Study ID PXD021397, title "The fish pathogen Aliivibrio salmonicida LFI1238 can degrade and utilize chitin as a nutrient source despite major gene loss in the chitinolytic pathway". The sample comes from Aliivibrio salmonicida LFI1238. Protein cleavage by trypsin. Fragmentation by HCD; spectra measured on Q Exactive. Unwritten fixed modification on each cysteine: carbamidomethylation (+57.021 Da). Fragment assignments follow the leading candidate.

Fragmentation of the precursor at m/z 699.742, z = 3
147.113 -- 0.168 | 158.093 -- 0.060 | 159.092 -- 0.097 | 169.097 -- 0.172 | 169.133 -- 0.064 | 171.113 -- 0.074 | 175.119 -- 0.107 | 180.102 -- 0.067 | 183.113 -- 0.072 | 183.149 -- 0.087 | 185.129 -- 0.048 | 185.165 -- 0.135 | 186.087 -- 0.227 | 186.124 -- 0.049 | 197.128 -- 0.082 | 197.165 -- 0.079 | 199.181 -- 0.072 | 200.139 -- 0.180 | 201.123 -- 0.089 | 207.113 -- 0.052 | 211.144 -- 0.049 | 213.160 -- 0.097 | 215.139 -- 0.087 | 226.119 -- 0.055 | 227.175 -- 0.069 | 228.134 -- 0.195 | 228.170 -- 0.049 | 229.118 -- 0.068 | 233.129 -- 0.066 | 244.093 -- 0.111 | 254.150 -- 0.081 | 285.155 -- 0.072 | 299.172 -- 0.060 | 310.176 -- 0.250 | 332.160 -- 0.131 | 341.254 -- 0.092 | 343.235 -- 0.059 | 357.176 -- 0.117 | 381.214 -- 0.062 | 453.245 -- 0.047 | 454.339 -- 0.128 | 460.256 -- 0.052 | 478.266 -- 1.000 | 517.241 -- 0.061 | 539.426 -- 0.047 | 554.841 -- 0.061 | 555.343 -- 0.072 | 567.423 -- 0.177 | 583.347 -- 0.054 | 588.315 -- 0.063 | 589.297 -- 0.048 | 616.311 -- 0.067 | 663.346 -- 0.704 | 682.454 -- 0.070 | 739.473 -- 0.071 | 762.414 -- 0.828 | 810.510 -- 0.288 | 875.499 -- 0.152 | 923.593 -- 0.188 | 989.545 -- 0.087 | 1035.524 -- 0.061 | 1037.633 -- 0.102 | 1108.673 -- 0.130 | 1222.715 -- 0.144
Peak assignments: 147.113 [y1 +K], 310.176 [y2 +Y], 381.214 [y3 +A], 478.266 [y4 +P], 663.346 [y6 +GQ], 762.414 [y7 +V], 875.499 [y8 +I], 989.545 [y9 +N], 228.170 [b2 +KV], 341.254 [b3 +L], 454.339 [b4 +L], 567.423 [b5 +I], 682.454 [b6 +D], 739.473 [b7 +G], 810.510 [b8 +A], 923.593 [b9 +L], 1037.633 [b10 +N], 1108.673 [b11 +A], 554.841 [b11++], 1222.715 [b12 +N], 460.256 [y4-H2O], 589.297 [y5-NH3], 211.144 [b2-NH3], 539.426 [a5], 158.093 [int(NA-CO)], 169.097 [int(PA)], 185.129 [int(AL)], 185.165 [int(VL-CO)], 186.087 [int(NA)], 199.181 [int(LL-CO)], 200.139 [int(LN-CO)], 201.123 [int(ID-CO)], 213.160 [int(VL)], 226.119 [int(QP)], 227.175 [int(LL)], 228.134 [int(LN)], 229.118 [int(ID)], 244.093 [int(DGA)], 285.155 [int(VGQ)], 299.172 [int(ALN)], 332.160 [int(PAY)], 357.176 [int(IDGA)], 555.343 [b11++ isotope]
Top candidate: KVLLIDGALNANIVGQPAYK - 99%
PTMs: none
Formula: C96H161N25O27
Calculated mass: 2096.1994 Da
Matched intensity: 83%
Backbone bonds with an ion: 17 of 19
Protein: Aldehyde-alcohol dehydrogenase (adhE, B6ENP6)
Location: 284-303
Residues whose order the peaks leave open: K1-V2, G15-Q16